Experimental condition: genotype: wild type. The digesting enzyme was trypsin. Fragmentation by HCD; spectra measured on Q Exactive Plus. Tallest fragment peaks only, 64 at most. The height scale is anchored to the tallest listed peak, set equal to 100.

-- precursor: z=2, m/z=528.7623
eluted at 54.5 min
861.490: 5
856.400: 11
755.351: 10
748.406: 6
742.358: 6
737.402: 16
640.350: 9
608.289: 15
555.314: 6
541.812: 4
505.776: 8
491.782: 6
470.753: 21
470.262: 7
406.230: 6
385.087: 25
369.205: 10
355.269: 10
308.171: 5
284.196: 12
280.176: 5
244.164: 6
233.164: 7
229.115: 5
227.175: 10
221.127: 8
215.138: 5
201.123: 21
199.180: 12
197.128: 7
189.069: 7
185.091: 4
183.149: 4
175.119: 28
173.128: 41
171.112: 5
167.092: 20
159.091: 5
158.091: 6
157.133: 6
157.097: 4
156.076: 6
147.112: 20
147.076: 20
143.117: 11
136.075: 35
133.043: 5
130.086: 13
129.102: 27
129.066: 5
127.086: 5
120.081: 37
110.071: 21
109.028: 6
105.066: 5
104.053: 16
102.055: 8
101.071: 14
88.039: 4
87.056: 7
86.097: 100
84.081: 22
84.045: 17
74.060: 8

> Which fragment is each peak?
147.11 -> y1+ +K; 406.23 -> y4+ +AST; 608.29 -> y6+ +SD; 755.35 -> y7+ +F; 856.40 -> y8+ +T; 201.12 -> b2+ +SL; 129.10 -> y1-H2O+; 130.09 -> y1-NH3+; 173.13 -> a2+; 74.06 -> imm T; 84.08 -> imm K-NH3; 86.10 -> imm L/I; 88.04 -> imm D; 120.08 -> imm F

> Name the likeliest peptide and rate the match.
SLTFSDASTK
Certainty: near certain

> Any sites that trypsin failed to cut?
No missed cleavages.

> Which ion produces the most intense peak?
m/z: 86.097 | Ion: imm L/I | Description: the immonium ion of leucine or isoleucine

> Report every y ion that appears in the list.
y1, y4, y6, y7 and y8.

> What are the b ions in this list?
b2.